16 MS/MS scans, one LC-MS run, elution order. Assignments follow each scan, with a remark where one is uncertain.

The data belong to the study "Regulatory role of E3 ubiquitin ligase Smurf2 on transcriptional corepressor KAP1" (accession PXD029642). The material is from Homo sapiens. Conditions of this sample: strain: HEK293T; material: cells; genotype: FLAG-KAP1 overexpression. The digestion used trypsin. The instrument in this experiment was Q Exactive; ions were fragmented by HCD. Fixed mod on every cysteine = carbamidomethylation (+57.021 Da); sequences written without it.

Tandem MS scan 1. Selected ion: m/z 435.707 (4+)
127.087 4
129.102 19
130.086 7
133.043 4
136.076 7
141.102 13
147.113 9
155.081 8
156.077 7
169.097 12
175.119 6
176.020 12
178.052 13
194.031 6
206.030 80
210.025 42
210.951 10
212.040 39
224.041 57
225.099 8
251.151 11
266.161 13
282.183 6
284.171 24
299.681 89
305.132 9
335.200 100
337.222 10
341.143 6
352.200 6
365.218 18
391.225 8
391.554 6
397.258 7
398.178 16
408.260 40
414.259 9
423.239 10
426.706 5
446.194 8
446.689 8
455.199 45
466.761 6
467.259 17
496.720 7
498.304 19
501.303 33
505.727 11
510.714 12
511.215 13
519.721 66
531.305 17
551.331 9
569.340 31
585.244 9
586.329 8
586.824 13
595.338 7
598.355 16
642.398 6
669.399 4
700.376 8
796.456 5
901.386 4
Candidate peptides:
  HSGDRNQNEMATLHK as its M+2 isotope | 99%
Order not shown by the fragments: H1-S2, G3-Q7
Assignments: 129.102 y1-18; 130.086 y1-17; 147.113 y1; 225.099 b2; 266.161 y2-18; 284.171 y2; 352.200 TLH internal; 397.258 y3; 398.178 b7(2+); 446.194 b8-18(2+); 446.689 b8-17(2+); 455.199 b8(2+); 498.304 y4; 510.714 b9-18(2+); 511.215 b9-18(2+) isotope; 519.721 b9(2+); 551.331 y5-18; 569.340 y5; 585.244 b10(2+); 700.376 y6

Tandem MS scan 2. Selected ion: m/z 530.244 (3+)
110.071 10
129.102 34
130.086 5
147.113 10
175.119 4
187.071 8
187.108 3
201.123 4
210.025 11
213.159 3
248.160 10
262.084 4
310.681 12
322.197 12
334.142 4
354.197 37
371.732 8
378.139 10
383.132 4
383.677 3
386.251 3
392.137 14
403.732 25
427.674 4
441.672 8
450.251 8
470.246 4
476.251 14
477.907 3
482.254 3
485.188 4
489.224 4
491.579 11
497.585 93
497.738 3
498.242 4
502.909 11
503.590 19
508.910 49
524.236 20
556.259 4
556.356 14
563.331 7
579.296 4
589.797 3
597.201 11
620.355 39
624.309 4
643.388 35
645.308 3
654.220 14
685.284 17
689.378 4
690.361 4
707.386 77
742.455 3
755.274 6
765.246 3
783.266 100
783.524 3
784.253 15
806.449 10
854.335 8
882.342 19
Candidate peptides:
  SRS(+79.97)GEGEVSGLM(+15.99)RK | 70%
  S(+79.97)RSGEGEVSGLM(+15.99)RK | 25%
The fragments leave the site open.
Assignments, taking the likeliest candidate: 129.102 y1-18; 130.086 y1-17; 147.113 y1; 187.071 GE internal; 187.108 VS internal; 310.681 y5(2+); 322.197 y6-64(2+); 354.197 y6(2+); 371.732 y7-64(2+); 383.132 b7-18(2+); 386.251 y3-64; 392.137 b7(2+); 403.732 y7(2+); 441.672 b8(2+); 450.251 y3; 485.188 b9(2+); 497.585 p-98(3+); 508.910 p-64(3+); 524.236 p-18(3+); 556.356 y5-64; 563.331 y4; 589.797 y11(2+); 597.201 b5; 620.355 y5; 624.309 y12-98(2+); 643.388 y6-64; 654.220 b6; 685.284 b7-98; 689.378 y6-18; 690.361 y6-17; 707.386 y6; 742.455 y7-64; 755.274 a7; 783.266 b7; 806.449 y7; 854.335 a8; 882.342 b8

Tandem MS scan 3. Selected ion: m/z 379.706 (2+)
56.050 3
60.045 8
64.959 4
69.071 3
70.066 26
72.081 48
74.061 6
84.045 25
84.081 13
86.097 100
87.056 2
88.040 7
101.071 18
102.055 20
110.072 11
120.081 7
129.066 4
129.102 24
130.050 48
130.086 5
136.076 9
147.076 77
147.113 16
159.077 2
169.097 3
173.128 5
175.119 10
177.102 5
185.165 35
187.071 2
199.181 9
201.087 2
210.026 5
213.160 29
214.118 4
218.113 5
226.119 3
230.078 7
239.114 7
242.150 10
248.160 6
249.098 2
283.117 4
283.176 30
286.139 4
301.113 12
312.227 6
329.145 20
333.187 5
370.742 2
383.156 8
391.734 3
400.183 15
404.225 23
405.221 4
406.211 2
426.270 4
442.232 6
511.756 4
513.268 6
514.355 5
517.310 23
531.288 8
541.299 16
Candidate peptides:
  VLVNDAQ | 90%
Order not shown by the fragments: V1-L2
Assignments: 72.081 immonium V; 84.045 immonium Q-17; 86.097 immonium L/I; 87.056 immonium N; 88.040 immonium D; 101.071 immonium Q; 129.066 y1-18; 130.050 y1-17; 147.076 y1; 159.077 DA-28 internal; 185.165 a2; 187.071 DA internal; 201.087 y2-17; 213.160 b2; 214.118 VN internal; 218.113 y2; 230.078 ND internal; 301.113 NDA internal; 312.227 b3; 329.145 VND internal; 400.183 VNDA internal; 426.270 b4; 442.232 LVND internal; 541.299 b5

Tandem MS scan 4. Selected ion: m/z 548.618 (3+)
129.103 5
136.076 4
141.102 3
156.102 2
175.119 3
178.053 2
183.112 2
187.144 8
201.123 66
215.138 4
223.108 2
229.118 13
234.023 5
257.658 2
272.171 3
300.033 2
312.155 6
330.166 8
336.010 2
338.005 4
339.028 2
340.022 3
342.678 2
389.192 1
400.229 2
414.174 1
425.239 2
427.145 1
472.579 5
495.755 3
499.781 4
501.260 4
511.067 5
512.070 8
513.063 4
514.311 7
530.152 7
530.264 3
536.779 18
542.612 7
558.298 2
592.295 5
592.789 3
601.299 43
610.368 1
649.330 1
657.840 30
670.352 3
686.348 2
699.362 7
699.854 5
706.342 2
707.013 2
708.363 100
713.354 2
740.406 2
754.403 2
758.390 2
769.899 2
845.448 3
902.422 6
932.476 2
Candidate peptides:
  DITLEASREN(+0.98)NKPR | 95%
Order not shown by the fragments: D1-I2, S7-N10, N11-K12
Assignments: 175.119 y1; 187.144 IT-28 internal; 201.123 a2; 215.138 IT internal; 229.118 b2; 257.658 y4(2+); 272.171 y2; 312.155 b3-18; 330.166 b3; 425.239 b4-18; 472.579 y12(3+); 501.260 y8(2+); 514.311 y4; 536.779 y9(2+); 542.612 p-18(3+); 592.295 y10-18(2+); 592.789 y10-17(2+); 601.299 y10(2+); 649.330 y11-17(2+); 657.840 y11(2+); 699.362 y12-18(2+); 699.854 y12-17(2+); 708.363 y12(2+)

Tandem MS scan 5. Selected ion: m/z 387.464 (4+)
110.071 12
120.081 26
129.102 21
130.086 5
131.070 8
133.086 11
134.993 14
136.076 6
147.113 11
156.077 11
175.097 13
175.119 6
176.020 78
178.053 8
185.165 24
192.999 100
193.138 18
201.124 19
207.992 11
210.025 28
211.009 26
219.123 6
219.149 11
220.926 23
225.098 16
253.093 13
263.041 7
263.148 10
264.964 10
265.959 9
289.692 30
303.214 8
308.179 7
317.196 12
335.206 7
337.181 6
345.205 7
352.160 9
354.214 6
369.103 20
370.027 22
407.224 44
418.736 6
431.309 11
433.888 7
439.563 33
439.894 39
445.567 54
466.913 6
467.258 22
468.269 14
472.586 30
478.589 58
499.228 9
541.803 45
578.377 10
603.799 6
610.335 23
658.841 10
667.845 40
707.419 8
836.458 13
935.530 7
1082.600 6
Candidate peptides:
  LVN(+0.98)HFVEEFKRK | 98%
Order not shown by the fragments: none
Assignments: 110.071 immonium H; 120.081 immonium F; 129.102 y1-18; 130.086 y1-17; 147.113 y1; 185.165 a2; 225.098 N(+0.98)H-28 internal; 253.093 N(+0.98)H internal; 289.692 y4(2+); 303.214 y2; 345.205 y5-18(2+); 352.160 VN(+0.98)H internal; 354.214 y5(2+); 407.224 y9(3+); 418.736 y6(2+); 431.309 y3; 445.567 y10(3+); 468.269 y7(2+); 478.589 y11(3+); 499.228 VN(+0.98)HF internal; 541.803 y8(2+); 578.377 y4; 610.335 y9(2+); 658.841 y10-18(2+); 667.845 y10(2+); 707.419 y5; 836.458 y6; 935.530 y7; 1082.600 y8

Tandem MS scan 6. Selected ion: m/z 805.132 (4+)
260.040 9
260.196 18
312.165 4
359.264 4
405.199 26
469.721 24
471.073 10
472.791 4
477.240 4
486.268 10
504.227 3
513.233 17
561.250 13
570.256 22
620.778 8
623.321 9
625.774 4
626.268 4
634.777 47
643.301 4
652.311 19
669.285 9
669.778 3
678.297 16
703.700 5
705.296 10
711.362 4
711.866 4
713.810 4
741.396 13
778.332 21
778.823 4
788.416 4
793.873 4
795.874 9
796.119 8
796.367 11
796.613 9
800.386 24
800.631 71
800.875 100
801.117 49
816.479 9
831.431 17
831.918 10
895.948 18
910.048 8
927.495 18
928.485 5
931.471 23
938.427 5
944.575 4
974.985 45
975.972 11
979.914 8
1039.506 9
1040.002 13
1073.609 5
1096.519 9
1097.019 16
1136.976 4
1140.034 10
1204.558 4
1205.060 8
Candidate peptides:
  TRLDHGEESNESAESS(+27.99)SNWEKQESIVLK | 35%
  TRLDHGEESNESAESSS(+27.99)NWEKQESIVLK | 35%
  TRLDHGEESNESAES(+27.99)SSNWEKQESIVLK | 20%
The fragments leave the site open.
Assignments, taking the likeliest candidate: 260.196 y2; 312.165 b5(2+); 359.264 y3; 405.199 b7(2+); 469.721 b8(2+); 472.791 y8(2+); 486.268 b4; 504.227 b9-18(2+); 513.233 b9(2+); 561.250 b10-18(2+); 570.256 b10(2+); 623.321 b5; 625.774 b11-18(2+); 626.268 b11-17(2+); 634.777 b11(2+); 669.285 b12-18(2+); 669.778 b12-17(2+); 678.297 b12(2+); 705.296 b13-17(2+); 713.810 b13(2+); 778.332 b14(2+); 800.631 p-18(4+); 800.875 p-17(4+); 816.479 y7; 831.918 y14(2+); 938.427 b8; 944.575 y8; 979.914 b18(2+); 1040.002 y18(2+); 1073.609 y9; 1097.019 y19(2+); 1205.060 y21(2+)

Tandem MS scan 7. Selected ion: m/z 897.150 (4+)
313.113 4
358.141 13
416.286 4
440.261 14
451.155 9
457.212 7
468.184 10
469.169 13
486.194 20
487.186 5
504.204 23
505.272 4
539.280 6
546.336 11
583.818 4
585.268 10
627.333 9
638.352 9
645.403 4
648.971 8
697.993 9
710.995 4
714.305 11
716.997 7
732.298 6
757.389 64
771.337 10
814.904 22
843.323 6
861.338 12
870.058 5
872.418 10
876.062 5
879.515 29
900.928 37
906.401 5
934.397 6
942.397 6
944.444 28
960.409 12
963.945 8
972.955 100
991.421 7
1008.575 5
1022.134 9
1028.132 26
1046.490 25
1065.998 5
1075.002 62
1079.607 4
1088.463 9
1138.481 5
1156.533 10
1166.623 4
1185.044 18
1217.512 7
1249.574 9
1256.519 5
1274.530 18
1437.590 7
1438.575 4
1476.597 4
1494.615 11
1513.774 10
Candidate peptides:
  GSGSSQPMEVQEGYGFGSGDDPYSSAEPHVSGVKR | 99%
Order not shown by the fragments: G1-Q6, P7-M8, P22-Y23, S25-E27, P28-H29, S31-R35
Assignments: 358.141 PME internal; 440.261 y8(2+); 457.212 PMEV internal; 486.194 b6-18; 504.204 b6; 546.336 y5; 583.818 y11(2+); 585.268 PMEVQ internal; 627.333 y12(2+); 645.403 y6; 648.971 y19(3+); 697.993 y20(3+); 716.997 y21(3+); 732.298 b8; 757.389 y14(2+); 814.904 y15(2+); 843.323 b9-18; 861.338 b9; 872.418 y16(2+); 876.062 y25(3+); 879.515 y8; 900.928 y17(2+); 942.397 b10-18; 944.444 y18(2+); 960.409 b10; 963.945 y19-18(2+); 972.955 y19(2+); 1028.132 y29(3+); 1046.490 y20(2+); 1065.998 y21-18(2+); 1075.002 y21(2+); 1088.463 b11; 1156.533 y22(2+); 1166.623 y11; 1185.044 y23(2+); 1217.512 b12; 1249.574 y24(2+); 1256.519 b13-18; 1274.530 b13; 1437.590 b14; 1476.597 b15-18; 1494.615 b15; 1513.774 y14

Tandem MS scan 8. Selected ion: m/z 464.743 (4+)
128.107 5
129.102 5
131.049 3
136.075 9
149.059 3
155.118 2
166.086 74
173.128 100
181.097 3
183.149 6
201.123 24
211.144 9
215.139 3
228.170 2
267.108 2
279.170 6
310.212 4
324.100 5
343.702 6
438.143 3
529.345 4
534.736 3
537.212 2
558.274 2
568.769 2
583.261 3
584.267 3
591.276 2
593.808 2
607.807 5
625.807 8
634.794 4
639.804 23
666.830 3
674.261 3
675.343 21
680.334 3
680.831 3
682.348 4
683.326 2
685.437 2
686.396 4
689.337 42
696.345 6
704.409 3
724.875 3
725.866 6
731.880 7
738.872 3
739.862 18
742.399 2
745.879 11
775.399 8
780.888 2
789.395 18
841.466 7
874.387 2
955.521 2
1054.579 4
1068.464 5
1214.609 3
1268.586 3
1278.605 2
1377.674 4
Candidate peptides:
  TVYCNVHKHEPLVLF | 99%
Order not shown by the fragments: T1-V2, Y3-H7, K8-E10
Assignments: 136.075 immonium Y; 166.086 y1; 173.128 a2; 183.149 PL-28 internal; 201.123 b2; 211.144 PL internal; 267.108 HE internal; 279.170 y2; 310.212 PLV internal; 324.100 YC internal; 438.143 YCN internal; 537.212 VYCN internal; 634.794 b10(2+); 683.326 b11(2+); 739.862 b12(2+); 780.888 b13-17(2+); 789.395 b13(2+); 874.387 b7; 1268.586 b10

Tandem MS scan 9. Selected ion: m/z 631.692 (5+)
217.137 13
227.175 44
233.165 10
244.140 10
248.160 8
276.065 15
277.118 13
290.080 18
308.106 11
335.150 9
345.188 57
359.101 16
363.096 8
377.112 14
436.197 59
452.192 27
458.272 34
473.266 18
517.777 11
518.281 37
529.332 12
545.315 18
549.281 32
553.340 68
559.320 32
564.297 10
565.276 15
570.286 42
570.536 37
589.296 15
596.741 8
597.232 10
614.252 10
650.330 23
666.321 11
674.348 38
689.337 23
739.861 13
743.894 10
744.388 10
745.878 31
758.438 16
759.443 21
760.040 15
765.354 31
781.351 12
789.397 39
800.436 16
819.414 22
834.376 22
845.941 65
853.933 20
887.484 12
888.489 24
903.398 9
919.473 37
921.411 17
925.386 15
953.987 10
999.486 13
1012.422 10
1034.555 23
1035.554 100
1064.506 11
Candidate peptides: unassigned

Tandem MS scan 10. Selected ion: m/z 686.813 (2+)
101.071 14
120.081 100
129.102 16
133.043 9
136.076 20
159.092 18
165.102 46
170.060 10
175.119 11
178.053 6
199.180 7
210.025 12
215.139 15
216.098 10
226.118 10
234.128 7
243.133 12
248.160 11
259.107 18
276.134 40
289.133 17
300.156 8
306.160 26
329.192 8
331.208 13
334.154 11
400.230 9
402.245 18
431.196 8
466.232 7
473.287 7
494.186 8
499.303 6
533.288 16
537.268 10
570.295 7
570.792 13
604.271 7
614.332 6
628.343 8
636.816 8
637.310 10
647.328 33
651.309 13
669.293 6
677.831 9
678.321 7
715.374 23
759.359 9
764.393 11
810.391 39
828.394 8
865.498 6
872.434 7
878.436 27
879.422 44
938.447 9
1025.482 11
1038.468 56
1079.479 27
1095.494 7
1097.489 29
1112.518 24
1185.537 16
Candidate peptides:
  WFCYSEVAGPR as its M+1 isotope | 99%
Order not shown by the fragments: G9-P10
Assignments: 120.081 immonium F; 133.043 immonium C(cam); 136.076 immonium Y; 159.092 immonium W; 175.119 y1; 226.118 AGP internal; 300.156 EVA internal; 306.160 a2; 329.192 y3; 334.154 b2; 400.230 y4; 494.186 b3; 499.303 y5; 628.343 y6; 715.374 y7; 878.436 y8; 1038.468 y9; 1185.537 y10

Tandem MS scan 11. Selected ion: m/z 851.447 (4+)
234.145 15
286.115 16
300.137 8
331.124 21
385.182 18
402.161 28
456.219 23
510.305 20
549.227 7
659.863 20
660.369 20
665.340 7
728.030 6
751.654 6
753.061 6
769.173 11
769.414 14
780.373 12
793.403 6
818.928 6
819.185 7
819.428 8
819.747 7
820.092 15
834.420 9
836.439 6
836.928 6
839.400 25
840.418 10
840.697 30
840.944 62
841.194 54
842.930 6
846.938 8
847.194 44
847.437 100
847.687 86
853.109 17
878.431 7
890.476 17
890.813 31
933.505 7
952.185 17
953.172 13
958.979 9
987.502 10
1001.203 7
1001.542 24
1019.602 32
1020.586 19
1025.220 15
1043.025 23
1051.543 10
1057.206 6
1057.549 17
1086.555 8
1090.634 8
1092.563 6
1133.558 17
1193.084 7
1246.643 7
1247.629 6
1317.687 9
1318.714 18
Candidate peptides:
  (+43.01)-SAEAFGKIVAERPGTNSTGPAPMAPPRAPGPLSK | 35%
Assignments: 234.145 y2; 300.137 APM internal; 331.124 b3; 402.161 b4; 510.305 y10(2+); 549.227 b5; 659.863 y13(2+); 660.369 y13(2+) isotope; 728.030 b22(3+); 753.061 y23(3+); 819.747 y25(3+); 836.439 b16(2+); 846.938 p-18(4+); 847.194 p-17(4+); 847.437 b8; 890.476 y27(3+); 890.813 y27(3+) isotope; 952.185 y29(3+); 958.979 b19(2+); 1001.203 y30(3+); 1001.542 y30(3+) isotope; 1019.602 y10; 1043.025 b21(2+); 1057.206 b32(3+); 1057.549 b32(3+) isotope; 1090.634 y11; 1318.714 y13

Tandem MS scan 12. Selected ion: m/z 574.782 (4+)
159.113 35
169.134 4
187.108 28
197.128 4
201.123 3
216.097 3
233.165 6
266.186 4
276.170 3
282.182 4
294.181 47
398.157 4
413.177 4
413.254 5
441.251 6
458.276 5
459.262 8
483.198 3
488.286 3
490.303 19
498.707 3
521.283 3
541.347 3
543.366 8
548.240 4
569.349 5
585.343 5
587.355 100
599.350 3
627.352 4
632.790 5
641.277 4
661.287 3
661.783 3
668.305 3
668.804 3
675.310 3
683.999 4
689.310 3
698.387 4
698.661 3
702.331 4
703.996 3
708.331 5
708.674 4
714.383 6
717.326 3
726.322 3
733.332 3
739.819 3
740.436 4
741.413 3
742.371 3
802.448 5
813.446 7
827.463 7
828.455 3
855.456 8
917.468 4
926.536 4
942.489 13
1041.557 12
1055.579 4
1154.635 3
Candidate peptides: not identified

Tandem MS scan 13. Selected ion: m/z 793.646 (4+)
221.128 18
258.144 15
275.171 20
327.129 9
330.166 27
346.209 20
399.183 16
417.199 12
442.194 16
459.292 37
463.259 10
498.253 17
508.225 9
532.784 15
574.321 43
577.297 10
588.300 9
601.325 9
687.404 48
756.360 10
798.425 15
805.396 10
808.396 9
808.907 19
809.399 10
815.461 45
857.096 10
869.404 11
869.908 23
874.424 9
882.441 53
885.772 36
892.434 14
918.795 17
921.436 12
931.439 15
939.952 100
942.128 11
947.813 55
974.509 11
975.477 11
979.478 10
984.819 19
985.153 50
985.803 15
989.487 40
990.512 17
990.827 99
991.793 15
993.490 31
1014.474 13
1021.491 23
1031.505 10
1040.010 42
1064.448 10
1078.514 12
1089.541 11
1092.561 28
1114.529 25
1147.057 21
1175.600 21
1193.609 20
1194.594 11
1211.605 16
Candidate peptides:
  SLESVSFKDVTVDFSRDEWQQLDLAQK as its M+1 isotope | 99%
Order not shown by the fragments: S1-L2, S6-K8, S15-E18, Q26-K27
Assignments: 258.144 y2-17; 275.171 y2; 330.166 b3; 346.209 y3; 399.183 b4-18; 417.199 b4; 459.292 y4; 463.259 y8-18(2+); 498.253 b5-18; 574.321 y5; 588.300 b11-18(2+); 687.404 y6; 808.907 y13(2+); 815.461 y7; 882.441 y14(2+); 885.772 y22(3+); 918.795 y23(3+); 931.439 y15-17(2+); 939.952 y15(2+); 947.813 y24(3+); 975.477 b9-18; 989.487 y16(2+); 990.827 y25(3+); 993.490 b9; 1021.491 b18(2+); 1031.505 y17-17(2+); 1040.010 y17(2+); 1089.541 y18(2+); 1092.561 b10; 1114.529 b19(2+); 1147.057 y19(2+); 1175.600 b11-18; 1193.609 b11

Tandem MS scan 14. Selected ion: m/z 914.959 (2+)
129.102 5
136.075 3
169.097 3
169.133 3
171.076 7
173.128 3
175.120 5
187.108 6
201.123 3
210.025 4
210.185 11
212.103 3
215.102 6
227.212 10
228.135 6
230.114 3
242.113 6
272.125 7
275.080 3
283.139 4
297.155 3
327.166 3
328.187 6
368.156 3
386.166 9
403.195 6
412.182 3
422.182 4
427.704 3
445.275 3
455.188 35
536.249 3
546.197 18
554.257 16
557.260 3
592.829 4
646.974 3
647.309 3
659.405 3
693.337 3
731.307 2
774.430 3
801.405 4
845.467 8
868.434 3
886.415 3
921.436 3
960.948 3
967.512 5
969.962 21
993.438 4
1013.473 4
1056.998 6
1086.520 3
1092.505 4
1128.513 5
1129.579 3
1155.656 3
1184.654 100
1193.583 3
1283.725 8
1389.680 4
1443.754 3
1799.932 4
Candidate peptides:
  (+43.01)-DLNCVPEIADTLGAVAK | 85%
Order not shown by the fragments: D1-L2, P6-I8, T11-L12, G13-K17
Assignments: 129.102 y1-18; 201.123 y2-17; 228.135 GAV internal; 272.125 b2; 368.156 b3-18; 386.166 b3; 445.275 y5; 546.197 b4; 592.829 y12(2+); 659.405 y7; 774.430 y8; 845.467 y9; 1184.654 y12; 1283.725 y13; 1443.754 y14

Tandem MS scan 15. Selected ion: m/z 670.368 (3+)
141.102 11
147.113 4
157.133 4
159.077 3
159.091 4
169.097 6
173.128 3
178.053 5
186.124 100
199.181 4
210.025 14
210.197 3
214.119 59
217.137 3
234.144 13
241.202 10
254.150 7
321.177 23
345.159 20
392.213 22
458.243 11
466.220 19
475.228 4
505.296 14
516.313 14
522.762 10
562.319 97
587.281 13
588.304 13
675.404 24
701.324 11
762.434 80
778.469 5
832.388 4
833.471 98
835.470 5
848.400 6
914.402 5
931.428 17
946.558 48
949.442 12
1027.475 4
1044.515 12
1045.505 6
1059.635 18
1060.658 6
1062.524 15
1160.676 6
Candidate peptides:
  NVMLENFTLLASLGLASSK as its M+1 isotope | 99%
Order not shown by the fragments: N1-V2
Assignments: 147.113 y1; 159.077 AS internal; 186.124 a2; 214.119 b2; 234.144 y2; 321.177 y3; 345.159 b3; 392.213 y4; 458.243 b4; 505.296 y5; 562.319 y6; 587.281 b5; 675.404 y7; 701.324 b6; 762.434 y8; 833.471 y9; 848.400 b7; 931.428 b8-18; 946.558 y10; 949.442 b8; 1044.515 b9-18; 1045.505 b9-17; 1059.635 y11; 1062.524 b9; 1160.676 y12

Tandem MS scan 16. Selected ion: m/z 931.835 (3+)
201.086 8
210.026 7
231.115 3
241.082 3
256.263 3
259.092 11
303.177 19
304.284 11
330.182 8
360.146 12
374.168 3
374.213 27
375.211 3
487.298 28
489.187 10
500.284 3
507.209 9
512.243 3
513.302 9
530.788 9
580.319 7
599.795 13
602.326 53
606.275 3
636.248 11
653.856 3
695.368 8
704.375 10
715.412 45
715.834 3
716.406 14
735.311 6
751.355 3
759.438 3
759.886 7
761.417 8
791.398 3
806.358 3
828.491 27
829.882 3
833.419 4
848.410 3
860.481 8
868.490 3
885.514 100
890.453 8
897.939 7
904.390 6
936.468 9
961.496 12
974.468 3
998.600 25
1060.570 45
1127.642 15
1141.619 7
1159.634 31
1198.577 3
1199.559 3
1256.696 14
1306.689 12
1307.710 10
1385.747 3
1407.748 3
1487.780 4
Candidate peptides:
  EAVTFKDVAVVFTEEELGLLDLAQR as its M+1 isotope | 99%
Order not shown by the fragments: E1-A2, V3-D7, Q24-R25
Assignments: 201.086 b2; 241.082 EE-18 internal; 259.092 EE internal; 303.177 y2; 374.213 y3; 487.298 y4; 507.209 FTEE internal; 530.788 b10(2+); 580.319 b11(2+); 602.326 y5; 653.856 b12(2+); 695.368 b13-18(2+); 704.375 b13(2+); 715.412 y6; 759.886 b14-18(2+); 791.398 b7; 828.491 y7; 833.419 b15(2+); 868.490 y8-17; 885.514 y8; 890.453 b8; 897.939 b16(2+); 961.496 b9; 974.468 b18-17(2+); 998.600 y9; 1060.570 b10; 1127.642 y10; 1141.619 b11-18; 1159.634 b11; 1256.696 y11; 1306.689 b12; 1407.748 b13